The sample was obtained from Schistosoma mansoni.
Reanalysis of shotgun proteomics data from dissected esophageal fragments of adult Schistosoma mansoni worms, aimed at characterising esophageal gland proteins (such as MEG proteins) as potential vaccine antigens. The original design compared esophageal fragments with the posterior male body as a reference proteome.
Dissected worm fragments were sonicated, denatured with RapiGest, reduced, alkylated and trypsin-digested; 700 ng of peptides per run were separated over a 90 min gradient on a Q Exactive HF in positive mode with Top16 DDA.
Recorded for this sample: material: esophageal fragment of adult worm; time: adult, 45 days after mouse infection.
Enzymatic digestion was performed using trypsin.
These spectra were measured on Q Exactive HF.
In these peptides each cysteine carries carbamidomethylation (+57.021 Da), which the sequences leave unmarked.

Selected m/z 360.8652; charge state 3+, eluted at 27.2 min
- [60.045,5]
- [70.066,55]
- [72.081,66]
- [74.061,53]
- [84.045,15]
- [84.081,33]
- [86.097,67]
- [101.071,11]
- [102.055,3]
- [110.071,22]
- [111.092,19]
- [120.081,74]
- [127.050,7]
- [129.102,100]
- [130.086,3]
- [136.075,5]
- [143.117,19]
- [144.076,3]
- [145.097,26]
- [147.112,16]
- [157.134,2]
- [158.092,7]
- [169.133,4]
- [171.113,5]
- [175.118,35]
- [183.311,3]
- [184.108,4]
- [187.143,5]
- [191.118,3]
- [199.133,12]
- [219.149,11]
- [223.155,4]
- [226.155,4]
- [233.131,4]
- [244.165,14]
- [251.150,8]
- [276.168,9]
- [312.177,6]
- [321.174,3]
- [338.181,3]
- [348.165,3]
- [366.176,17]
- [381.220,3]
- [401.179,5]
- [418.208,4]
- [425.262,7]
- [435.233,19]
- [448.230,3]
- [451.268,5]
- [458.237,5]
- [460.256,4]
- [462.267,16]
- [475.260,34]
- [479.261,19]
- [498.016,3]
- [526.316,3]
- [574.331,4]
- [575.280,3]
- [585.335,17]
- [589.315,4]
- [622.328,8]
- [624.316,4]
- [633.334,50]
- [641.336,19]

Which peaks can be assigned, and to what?
70.066 = imm P; 74.061 = a1; 84.081 = imm K-NH3; 120.081 = imm F; 136.075 = imm Y; 145.097 = a2; 158.092 = y1-NH3; 175.118 = y1; 338.181 = y2; 381.220 = y6++; 418.208 = y3-NH3; 435.233 = y3; 633.334 = y5

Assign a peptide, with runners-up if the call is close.
TAFKPTPYR (0.98)